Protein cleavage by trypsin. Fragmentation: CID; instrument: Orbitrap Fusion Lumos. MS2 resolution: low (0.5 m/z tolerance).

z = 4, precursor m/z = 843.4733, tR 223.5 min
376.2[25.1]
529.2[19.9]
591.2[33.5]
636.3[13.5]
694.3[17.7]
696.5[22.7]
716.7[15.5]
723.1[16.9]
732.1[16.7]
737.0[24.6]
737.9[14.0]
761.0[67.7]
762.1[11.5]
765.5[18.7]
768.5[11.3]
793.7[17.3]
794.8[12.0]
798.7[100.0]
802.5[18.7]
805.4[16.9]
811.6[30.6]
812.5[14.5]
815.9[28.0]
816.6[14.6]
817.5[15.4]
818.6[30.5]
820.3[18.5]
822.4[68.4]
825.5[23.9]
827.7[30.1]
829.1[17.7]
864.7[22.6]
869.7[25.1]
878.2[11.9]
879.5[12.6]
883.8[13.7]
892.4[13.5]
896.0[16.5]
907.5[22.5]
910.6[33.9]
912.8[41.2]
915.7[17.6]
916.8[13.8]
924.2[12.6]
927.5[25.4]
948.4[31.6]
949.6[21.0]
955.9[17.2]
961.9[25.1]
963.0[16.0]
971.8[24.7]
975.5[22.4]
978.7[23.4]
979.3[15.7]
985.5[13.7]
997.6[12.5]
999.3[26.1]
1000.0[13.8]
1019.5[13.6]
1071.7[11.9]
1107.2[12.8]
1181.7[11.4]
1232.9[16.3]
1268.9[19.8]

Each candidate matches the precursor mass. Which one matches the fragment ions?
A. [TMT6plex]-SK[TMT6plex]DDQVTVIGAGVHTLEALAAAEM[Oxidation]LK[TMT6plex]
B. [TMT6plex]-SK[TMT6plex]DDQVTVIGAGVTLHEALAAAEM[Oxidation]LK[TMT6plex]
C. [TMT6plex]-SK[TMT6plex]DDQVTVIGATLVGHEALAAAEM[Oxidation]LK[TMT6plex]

B ([TMT6plex]-SK[TMT6plex]DDQVTVIGAGVTLHEALAAAEM[Oxidation]LK[TMT6plex]).

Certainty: 99%
Peak labels:
ion	m/z
y(1)	376.2
y(3)	636.3
y(4)	765.5
y(6)	907.5
y(7)	978.7
b(9)(2+)	723.1
b(14)(2+)	915.7
b(18)(3+)	761.0
b(19)(3+)	798.7
b(23)(3+)	912.8
y(13)(2+) or b(20)(3+)	822.4
b(20)(2+) or b(7)	1232.9